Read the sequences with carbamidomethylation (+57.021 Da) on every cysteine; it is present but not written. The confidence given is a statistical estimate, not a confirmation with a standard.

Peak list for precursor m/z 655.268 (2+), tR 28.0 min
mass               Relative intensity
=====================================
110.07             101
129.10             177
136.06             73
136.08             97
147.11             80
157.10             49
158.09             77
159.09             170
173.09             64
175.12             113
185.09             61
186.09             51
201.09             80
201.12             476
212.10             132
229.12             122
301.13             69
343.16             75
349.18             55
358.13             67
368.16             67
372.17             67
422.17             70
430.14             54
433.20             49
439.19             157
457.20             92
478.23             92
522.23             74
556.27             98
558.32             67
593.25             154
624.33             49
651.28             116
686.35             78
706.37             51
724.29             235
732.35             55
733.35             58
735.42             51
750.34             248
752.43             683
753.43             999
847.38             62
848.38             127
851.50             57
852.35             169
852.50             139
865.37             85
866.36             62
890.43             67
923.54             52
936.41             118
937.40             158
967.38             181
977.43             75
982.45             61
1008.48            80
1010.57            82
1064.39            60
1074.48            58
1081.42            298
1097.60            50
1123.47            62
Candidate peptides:
#1 DINDQMDESSR - 99%
PTMs: none
Backbone bonds with an ion: 8 of 10
Source protein: Pleckstrin homology-like domain family B member 2 (Phldb2, Q8K1N2)
Organism: Mus musculus
Residues whose order the peaks leave open: D1-I2
Assigned peaks: 201.12 is a2, 1081.42 is y9, 724.29 is y6, 967.38 is y8, 852.35 is y7, 593.25 is y5, 229.12 is b2, 175.12 is y1, 478.23 is y4, 158.09 is y1-17, 343.16 is b3, 358.13 is internal NDQ, 1064.39 is y9-17, 349.18 is y3
Probable second peptide in the scan: NPSSAVPPPAGSVK (2+, m/z 654.35): 147.11 is y1, 212.10 is b2, 457.20 is b5, 556.27 is b6, 558.32 is y6, 752.43 is y8, 851.50 is y9

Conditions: Taxon: Mus musculus. Sample conditions: strain: Min6; material: pancreatic beta cell line cells; treatment: anti-Flag pull-down; extract: Flag immunoprecipitation eluate. Proteins were proteolysed with trypsin. Fragment spectra were generated by HCD and measured on Orbitrap Fusion Lumos.